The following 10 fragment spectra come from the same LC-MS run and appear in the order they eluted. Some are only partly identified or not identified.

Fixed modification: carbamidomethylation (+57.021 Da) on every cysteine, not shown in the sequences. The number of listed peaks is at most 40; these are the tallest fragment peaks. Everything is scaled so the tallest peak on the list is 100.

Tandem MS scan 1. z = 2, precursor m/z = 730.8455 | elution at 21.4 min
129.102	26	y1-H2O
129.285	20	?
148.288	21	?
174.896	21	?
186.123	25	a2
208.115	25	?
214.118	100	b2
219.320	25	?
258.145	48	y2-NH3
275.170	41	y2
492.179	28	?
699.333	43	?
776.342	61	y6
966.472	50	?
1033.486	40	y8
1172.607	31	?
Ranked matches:
1) VNVDEKEEQDQK (prob. 90%)

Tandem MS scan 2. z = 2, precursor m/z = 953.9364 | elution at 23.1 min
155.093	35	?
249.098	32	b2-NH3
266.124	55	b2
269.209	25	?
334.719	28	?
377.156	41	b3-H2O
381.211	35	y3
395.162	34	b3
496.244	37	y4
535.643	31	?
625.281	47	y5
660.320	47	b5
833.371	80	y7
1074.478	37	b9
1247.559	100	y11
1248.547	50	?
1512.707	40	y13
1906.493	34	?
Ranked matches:
1) HQEHKGEIDAHEDSFK (prob. 90%)

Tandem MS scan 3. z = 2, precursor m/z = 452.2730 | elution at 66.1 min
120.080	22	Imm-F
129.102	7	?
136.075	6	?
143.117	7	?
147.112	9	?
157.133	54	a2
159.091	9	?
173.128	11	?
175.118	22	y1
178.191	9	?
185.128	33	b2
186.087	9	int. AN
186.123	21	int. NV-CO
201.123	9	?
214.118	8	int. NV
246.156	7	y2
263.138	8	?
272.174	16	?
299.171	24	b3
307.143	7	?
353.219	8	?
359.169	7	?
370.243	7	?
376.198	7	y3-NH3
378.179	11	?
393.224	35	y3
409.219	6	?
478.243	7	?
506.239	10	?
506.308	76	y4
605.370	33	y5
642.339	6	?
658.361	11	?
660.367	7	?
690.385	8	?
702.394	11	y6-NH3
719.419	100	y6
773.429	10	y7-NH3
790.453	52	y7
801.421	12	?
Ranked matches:
1) LANVLFAR (prob. 99%)

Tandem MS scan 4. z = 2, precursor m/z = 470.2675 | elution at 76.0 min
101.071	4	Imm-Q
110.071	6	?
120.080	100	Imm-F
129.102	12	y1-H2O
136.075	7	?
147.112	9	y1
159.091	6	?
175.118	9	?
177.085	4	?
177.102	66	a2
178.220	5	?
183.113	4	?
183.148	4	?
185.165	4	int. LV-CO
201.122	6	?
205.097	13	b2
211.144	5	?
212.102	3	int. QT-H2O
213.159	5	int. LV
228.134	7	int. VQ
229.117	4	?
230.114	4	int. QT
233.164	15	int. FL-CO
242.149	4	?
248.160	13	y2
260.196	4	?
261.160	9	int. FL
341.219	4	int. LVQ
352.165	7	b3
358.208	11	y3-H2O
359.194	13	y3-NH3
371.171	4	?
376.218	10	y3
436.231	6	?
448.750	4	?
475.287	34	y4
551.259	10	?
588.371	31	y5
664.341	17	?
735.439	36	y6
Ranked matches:
1) GFFLVQTK (prob. 99%)

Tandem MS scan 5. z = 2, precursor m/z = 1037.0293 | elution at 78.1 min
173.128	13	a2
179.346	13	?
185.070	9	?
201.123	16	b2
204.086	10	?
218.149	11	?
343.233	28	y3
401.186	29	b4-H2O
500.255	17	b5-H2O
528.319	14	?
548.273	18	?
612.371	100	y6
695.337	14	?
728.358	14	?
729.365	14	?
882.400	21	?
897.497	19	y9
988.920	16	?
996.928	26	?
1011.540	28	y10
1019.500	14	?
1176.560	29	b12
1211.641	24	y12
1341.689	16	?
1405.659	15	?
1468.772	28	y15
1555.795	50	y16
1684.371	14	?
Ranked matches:
1) SLMSVSGAETVNGEVPATPVK (prob. 90%)

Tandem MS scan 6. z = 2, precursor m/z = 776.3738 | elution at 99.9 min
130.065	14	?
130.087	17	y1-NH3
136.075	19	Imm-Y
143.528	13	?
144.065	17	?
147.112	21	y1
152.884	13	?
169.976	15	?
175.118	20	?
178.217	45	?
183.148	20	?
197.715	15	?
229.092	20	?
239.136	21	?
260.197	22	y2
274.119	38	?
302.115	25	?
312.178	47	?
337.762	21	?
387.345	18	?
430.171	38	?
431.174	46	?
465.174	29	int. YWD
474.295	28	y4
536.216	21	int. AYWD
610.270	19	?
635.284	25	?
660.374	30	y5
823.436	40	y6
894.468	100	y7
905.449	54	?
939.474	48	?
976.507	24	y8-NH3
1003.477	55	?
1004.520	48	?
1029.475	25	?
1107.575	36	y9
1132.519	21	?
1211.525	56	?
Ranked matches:
1) DTNNNVAYWDVLK (prob. 99%)

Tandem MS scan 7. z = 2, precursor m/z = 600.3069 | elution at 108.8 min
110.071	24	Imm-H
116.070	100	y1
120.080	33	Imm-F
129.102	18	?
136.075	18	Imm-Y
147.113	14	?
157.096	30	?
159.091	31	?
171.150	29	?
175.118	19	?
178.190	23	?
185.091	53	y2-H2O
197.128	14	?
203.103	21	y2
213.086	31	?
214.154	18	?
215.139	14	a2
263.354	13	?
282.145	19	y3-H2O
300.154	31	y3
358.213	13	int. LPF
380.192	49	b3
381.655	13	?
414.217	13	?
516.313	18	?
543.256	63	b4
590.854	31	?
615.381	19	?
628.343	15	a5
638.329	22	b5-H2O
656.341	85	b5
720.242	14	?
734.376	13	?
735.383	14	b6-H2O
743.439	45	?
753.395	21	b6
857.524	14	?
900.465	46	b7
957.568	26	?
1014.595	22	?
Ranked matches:
1) ELHYLPFPSP (prob. 99%)

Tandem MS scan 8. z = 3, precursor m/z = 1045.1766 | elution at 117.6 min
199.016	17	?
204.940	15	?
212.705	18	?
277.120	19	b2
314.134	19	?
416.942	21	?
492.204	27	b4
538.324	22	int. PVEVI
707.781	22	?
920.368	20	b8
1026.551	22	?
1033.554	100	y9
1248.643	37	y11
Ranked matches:
1) FETNPEDSPADQTLIVQSQPVEVIYDAK (prob. 60%)
2) anything else (prob. 40%)

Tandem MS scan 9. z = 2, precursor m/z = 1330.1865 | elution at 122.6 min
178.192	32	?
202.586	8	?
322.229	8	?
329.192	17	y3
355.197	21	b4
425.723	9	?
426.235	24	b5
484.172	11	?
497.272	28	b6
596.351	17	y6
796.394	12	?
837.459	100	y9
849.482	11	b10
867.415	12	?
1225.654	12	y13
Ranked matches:
1) [Acetyl]-AAAVAAPLAAGGEEAAATTSVPGSPGLPGR (prob. 90%)

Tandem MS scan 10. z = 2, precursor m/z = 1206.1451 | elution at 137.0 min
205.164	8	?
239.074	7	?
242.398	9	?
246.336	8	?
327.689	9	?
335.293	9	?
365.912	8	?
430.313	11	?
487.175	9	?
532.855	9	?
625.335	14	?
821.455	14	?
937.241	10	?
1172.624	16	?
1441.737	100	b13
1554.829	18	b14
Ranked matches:
1) LISDNEALVDDKQLDSVKPRR (prob. 60%)
2) anything else (prob. 40%)

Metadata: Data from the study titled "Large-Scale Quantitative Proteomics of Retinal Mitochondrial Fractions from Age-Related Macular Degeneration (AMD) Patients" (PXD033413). The sample originates from Homo sapiens. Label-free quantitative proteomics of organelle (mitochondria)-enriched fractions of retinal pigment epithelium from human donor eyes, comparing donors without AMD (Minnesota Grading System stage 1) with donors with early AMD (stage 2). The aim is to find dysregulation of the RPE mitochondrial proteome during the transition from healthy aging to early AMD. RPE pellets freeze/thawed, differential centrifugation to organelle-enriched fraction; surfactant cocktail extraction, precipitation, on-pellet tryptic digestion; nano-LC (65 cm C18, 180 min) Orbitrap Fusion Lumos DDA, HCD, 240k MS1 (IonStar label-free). The sample: material: retinal pigment epithelium, organelle-enriched fraction; clinical group: no AMD (Minnesota Grading System stage 1). Enzyme used for proteolysis: trypsin. MS used: Orbitrap Fusion Lumos.